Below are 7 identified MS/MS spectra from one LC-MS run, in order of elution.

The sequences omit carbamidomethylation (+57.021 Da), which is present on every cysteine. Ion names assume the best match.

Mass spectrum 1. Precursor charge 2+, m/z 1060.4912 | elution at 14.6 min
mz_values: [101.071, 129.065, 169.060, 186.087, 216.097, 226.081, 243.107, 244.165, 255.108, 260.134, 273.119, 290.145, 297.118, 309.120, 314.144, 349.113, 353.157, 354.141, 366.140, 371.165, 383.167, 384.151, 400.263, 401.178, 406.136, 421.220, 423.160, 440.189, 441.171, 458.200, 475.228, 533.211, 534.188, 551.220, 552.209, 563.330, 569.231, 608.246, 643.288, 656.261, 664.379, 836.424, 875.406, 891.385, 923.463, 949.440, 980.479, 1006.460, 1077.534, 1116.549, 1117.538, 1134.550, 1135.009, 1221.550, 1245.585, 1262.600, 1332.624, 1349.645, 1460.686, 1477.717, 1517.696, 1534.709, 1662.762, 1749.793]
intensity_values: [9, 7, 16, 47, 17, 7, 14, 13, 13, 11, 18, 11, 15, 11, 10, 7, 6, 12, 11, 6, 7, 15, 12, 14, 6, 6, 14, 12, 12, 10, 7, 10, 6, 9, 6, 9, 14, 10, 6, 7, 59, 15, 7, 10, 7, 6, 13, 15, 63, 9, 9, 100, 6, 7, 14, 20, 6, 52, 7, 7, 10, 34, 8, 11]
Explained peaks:
- 244.165: y2 +PK
- 400.263: y3 +R
- 563.330: y4 +Y
- 664.379: y5 +T
- 836.424: y7 +GD
- 923.463: y8 +S
- 980.479: y9 +G
- 1077.534: y10 +P
- 1134.550: y11 +G
- 1262.600: y12 +Q
- 1349.645: y13 +S
- 1477.717: y14 +Q
- 1534.709: y15 +G
- 1662.762: y16 +Q
- 1749.793: y17 +S
- 875.406: y17^2
- 186.087: b2 +GQ
- 243.107: b3 +G
- 371.165: b4 +Q
- 458.200: b5 +S
- 643.288: b7 +QG
- 1116.549: y11-H2O
- 1117.538: y11-NH3
- 1245.585: y12-NH3
- 1332.624: y13-NH3
- 1460.686: y14-NH3
- 1517.696: y15-NH3
- 169.060: b2-NH3
- 226.081: b3-NH3
- 353.157: b4-H2O
- 354.141: b4-NH3
- 440.189: b5-H2O
- 441.171: b5-NH3
- 569.231: b6-NH3
- 216.097: int QS
- 255.108: int GQS-H2O
- 273.119: int GQS
- 314.144: int QGQ
- 401.178: int QGQS
- 421.220: int TYR
- 101.071: imm. Q
Proposed peptide: GQGQSQGQSQGPGSGDTYRPK
Reliability: 0.99
Modified residues: none; Calculated monoisotopic mass: 2118.9679 Da; Precursor error: -0.0 ppm; Explained intensity: 77%

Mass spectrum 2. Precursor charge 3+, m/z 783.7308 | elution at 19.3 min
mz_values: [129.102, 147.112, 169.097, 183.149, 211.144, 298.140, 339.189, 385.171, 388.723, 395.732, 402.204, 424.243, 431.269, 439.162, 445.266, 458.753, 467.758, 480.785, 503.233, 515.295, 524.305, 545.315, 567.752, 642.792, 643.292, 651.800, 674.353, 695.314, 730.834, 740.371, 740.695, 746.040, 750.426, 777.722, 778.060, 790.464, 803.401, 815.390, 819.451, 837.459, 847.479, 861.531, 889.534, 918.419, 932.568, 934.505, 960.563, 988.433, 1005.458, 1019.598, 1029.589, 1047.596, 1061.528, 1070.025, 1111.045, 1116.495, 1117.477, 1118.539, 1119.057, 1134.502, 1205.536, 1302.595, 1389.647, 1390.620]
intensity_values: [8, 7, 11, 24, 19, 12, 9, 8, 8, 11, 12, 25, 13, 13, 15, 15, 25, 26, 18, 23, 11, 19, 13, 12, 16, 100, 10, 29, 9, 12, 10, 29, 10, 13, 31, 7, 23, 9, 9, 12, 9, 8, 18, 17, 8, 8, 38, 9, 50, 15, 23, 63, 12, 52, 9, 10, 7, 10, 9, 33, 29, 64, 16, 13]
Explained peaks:
- 147.112: y1 +K
- 431.269: y3 +RQ
- 545.315: y4 +N
- 674.353: y5 +E
- 803.401: y6 +E
- 402.204: y6^2
- 918.419: y7 +D
- 1005.458: y8 +S
- 503.233: y8^2
- 1134.502: y9 +E
- 567.752: y9^2
- 1205.536: y10 +A
- 1302.595: y11 +P
- 651.800: y11^2
- 695.314: y12^2 +S
- 730.834: y13^2 +A
- 1070.025: y19^2
- 746.040: y20^3 +P
- 211.144: b2 +LP
- 790.464: b7
- 395.732: b7^2
- 889.534: b8 +V
- 445.266: b8^2
- 960.563: b9 +A
- 480.785: b9^2
- 1047.596: b10 +S
- 524.305: b10^2
- 129.102: y1-H2O
- 988.433: y8-NH3
- 1116.495: y9-H2O
- 1117.477: y9-NH3
- 642.792: y11-H2O^2
- 643.292: y11-NH3^2
- 1029.589: b10-H2O
- 515.295: b10-H2O^2
- 183.149: a2
- 861.531: a8
- 932.568: a9
- 1019.598: a10
- 777.722: p-H2O^3
- 778.060: p-NH3^3
- 169.097: int PA
- 298.140: int PAE
- 385.171: int SPAE
Proposed peptide: LPPRQPTVASPAESDEENRQK
Reliability: 0.99
Modified residues: none; Calculated monoisotopic mass: 2348.1721 Da; Precursor error: -0.6 ppm; Explained intensity: 80%

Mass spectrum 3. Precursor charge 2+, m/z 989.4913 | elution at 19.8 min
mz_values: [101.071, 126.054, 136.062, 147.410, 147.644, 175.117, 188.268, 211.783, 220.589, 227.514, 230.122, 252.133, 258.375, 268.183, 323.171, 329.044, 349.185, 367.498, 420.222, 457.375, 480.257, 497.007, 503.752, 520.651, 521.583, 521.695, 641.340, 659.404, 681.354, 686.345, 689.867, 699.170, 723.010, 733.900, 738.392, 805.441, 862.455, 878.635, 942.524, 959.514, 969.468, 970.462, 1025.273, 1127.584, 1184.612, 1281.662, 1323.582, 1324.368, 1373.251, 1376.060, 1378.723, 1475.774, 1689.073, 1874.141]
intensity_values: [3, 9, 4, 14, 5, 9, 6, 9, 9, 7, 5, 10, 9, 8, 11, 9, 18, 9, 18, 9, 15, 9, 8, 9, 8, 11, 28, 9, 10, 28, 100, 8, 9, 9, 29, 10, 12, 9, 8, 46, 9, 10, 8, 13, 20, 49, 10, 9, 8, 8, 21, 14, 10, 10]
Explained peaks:
- 175.117: y1 +R
- 862.455: y8
- 959.514: y9 +P
- 1127.584: y11 +PA
- 1184.612: y12 +G
- 1281.662: y13 +P
- 641.340: y13^2
- 1378.723: y14 +P
- 689.867: y14^2
- 1475.774: y15 +P
- 738.392: y15^2
- 681.354: y14-NH3^2
- 252.133: int PPG
- 323.171: int GAPP
- 349.185: int PPPG
- 420.222: int PPGPA
Proposed peptide: SSAEGAPPPGPAPPPATSHPR
Reliability: 0.90
Modified residues: none; Calculated monoisotopic mass: 1976.9704 Da; Precursor error: -1.2 ppm; Explained intensity: 54%

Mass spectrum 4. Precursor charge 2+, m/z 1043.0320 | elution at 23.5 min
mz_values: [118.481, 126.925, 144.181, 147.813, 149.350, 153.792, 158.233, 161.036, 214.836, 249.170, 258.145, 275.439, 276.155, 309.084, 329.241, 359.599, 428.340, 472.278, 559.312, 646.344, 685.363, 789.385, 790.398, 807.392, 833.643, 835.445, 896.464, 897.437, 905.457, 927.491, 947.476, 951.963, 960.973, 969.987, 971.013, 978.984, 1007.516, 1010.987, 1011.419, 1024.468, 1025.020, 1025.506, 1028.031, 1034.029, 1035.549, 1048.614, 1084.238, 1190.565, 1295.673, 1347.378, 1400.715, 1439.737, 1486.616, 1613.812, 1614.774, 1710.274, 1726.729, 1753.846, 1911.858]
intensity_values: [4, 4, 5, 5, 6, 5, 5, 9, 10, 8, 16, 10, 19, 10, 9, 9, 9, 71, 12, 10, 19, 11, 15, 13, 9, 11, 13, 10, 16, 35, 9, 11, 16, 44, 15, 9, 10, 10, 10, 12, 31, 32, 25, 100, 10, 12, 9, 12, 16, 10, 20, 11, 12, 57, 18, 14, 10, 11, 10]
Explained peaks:
- 276.155: y2 +EK
- 472.278: y4 +PV
- 559.312: y5 +S
- 646.344: y6 +S
- 790.398: y8 +GS
- 1190.565: y12
- 1400.715: y14 +PI
- 835.445: y16^2 +IR
- 927.491: y18^2 +PS
- 971.013: y19^2 +S
- 685.363: b7
- 1295.673: b13
- 1439.737: b15 +GS
- 1613.812: b17 +SS
- 807.392: b17^2
- 905.457: b19^2 +PV
- 969.987: b20^2 +E
- 258.145: y2-H2O
- 896.464: b19-H2O^2
- 960.973: b20-H2O^2
- 1034.029: p-H2O^2
Proposed peptide: GSSPSIRPIQGSQGSSSPVEK
Reliability: 0.99
Modified residues: none; Calculated monoisotopic mass: 2084.0498 Da; Precursor error: -0.2 ppm; Explained intensity: 57%

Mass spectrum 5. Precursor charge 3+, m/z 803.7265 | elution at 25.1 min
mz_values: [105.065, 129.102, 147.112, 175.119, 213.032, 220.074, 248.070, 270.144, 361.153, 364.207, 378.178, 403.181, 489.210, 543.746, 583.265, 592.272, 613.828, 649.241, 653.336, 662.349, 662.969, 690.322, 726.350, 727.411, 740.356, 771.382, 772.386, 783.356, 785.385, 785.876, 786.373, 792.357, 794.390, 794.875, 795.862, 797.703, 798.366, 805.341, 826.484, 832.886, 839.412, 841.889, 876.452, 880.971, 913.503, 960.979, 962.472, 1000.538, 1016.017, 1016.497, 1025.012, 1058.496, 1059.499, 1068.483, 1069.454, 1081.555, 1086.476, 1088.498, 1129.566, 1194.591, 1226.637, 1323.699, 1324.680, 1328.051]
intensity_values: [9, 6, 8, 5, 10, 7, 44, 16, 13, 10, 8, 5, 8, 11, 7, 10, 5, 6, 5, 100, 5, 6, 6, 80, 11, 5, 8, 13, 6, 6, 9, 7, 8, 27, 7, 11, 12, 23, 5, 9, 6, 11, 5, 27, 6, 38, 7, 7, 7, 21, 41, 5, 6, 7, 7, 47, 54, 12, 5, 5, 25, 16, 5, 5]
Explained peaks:
- 147.112: y1 +K
- 727.411: y6
- 364.207: y6^2
- 826.484: y7 +V
- 913.503: y8 +S
- 1000.538: y9 +S
- 1129.566: y10 +E
- 1226.637: y11 +P
- 613.828: y11^2
- 1323.699: y12 +P
- 662.349: y12^2
- 880.971: y16^2
- 960.979: y17^2 +C
- 1025.012: y18^2 +Q
- 1081.555: y19^2 +L
- 248.070: b2 +SC
- 361.153: b3 +L
- 489.210: b4 +Q
- 649.241: b5 +C
- 805.341: b6 +R
- 403.181: b6^2
- 1086.476: b9 +PPS
- 543.746: b9^2
- 592.272: b10^2 +P
- 792.357: b14^2
- 841.889: b15^2 +V
- 129.102: y1-H2O
- 653.336: y12-H2O^2
- 794.390: y15-NH3^2
- 1016.017: y18-H2O^2
- 1016.497: y18-NH3^2
- 1068.483: b9-H2O
- 1069.454: b9-NH3
- 583.265: b10-H2O^2
- 783.356: b14-H2O^2
- 832.886: b15-H2O^2
- 220.074: a2
Proposed peptide: SCLQCRPPSPPESSVPQQQVK
Reliability: 0.99
Modified residues: only the fixed ones; Calculated monoisotopic mass: 2408.1577 Da; Precursor error: +0.0 ppm; Explained intensity: 76%

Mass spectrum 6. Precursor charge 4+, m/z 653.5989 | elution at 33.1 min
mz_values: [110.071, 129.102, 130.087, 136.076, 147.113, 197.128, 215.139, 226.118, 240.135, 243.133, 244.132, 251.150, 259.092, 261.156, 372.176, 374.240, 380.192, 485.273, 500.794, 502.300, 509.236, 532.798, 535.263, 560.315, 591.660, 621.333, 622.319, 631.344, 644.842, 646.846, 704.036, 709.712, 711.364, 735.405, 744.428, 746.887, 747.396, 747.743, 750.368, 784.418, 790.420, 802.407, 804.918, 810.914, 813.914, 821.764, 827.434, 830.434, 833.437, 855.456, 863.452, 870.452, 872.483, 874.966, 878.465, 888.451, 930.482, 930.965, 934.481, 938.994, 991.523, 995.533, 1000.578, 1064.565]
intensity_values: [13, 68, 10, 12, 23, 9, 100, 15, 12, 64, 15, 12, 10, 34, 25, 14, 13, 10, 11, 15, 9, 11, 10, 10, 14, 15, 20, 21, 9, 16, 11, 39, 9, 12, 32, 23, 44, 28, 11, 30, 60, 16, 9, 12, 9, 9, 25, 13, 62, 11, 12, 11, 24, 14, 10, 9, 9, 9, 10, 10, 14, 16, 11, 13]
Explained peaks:
- 147.113: y1 +K
- 261.156: y2 +N
- 374.240: y3 +L
- 502.300: y4 +Q
- 631.344: y5 +E
- 744.428: y6 +L
- 872.483: y7 +Q
- 1000.578: y8 +K
- 500.794: y8^2
- 646.846: y10^2 +YE
- 711.364: y11^2 +E
- 746.887: y12^2 +A
- 810.914: y13^2 +Q
- 874.966: y14^2 +K
- 938.994: y15^2 +Q
- 995.533: y16^2 +L
- 709.712: y17^3 +H
- 790.420: y19^3 +EI
- 833.437: y20^3 +E
- 243.133: b2 +LE
- 372.176: b3 +E
- 622.319: b5 +IH
- 735.405: b6 +L
- 560.315: b9^2 +QKQ
- 870.452: b14^2
- 934.481: b15^2 +Q
- 704.036: b17^3 +LE
- 784.418: b19^3 +QL
- 129.102: y1-H2O
- 130.087: y1-NH3
- 244.132: y2-NH3
- 485.273: y4-NH3
- 855.456: y7-NH3
- 802.407: y13-NH3^2
- 930.482: y15-NH3^2
- 215.139: a2
- 251.150: int IH
- 259.092: int EE
- 380.192: int EIH
- 509.236: int EEIH
- 110.071: imm. H
- 136.076: imm. Y
Proposed peptide: LEEIHLQKQAEYEKQLEQLNK
Reliability: 0.99
Modified residues: none; Calculated monoisotopic mass: 2610.3653 Da; Precursor error: +0.4 ppm; Explained intensity: 75%

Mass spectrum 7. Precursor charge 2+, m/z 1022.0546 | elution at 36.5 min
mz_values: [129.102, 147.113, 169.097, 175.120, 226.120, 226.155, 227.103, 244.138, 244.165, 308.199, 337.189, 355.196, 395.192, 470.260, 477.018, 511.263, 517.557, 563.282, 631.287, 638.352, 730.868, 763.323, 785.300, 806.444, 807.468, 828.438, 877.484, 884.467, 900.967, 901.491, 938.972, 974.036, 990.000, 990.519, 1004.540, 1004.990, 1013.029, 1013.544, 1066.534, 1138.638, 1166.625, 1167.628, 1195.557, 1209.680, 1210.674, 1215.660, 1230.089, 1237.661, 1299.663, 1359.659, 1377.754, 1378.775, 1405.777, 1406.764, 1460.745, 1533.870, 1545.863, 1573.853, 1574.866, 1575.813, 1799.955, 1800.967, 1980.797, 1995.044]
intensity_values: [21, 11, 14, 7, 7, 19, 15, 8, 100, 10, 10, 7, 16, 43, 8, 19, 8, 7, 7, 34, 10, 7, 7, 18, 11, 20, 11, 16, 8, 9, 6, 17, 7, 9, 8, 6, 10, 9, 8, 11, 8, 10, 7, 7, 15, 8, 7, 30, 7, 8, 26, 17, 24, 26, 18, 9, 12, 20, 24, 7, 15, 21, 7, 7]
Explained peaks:
- 147.113: y1 +K
- 244.165: y2 +P
- 470.260: y4 +PE
- 638.352: y6 +PA
- 806.444: y8 +PA
- 877.484: y9 +A
- 1215.660: y13
- 511.263: b5
- 828.438: b8 +AFV
- 1166.625: b12
- 1237.661: b13 +A
- 1405.777: b15 +PA
- 1573.853: b17 +PA
- 1799.955: b19 +PE
- 129.102: y1-H2O
- 226.155: y2-H2O
- 355.196: y3-H2O
- 1138.638: a12
- 1209.680: a13
- 1545.863: a17
- 1013.544: p-NH3^2
- 169.097: int AP
- 226.120: int GPA
- 227.103: int PE
- 337.189: int APAP
- 395.192: int PAPE
- 563.282: int PAPAPE
- 1167.628: b12+i
- 1574.866: b17+i
- 1800.967: b19+i
Proposed peptide: ARAPDAFVGPALAPAPAPEPK
Reliability: 0.90
Modified residues: none; Calculated monoisotopic mass: 2042.0949 Da; Precursor error: -0.1 ppm; Explained intensity: 62%

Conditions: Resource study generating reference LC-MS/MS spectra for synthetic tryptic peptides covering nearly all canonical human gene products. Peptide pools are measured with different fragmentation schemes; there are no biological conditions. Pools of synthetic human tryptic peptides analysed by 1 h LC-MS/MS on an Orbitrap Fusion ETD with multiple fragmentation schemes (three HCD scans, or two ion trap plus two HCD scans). Sample conditions: run type: standard. MS2 fragmentation method: HCD. No biological sample was used; the peptides were synthesised.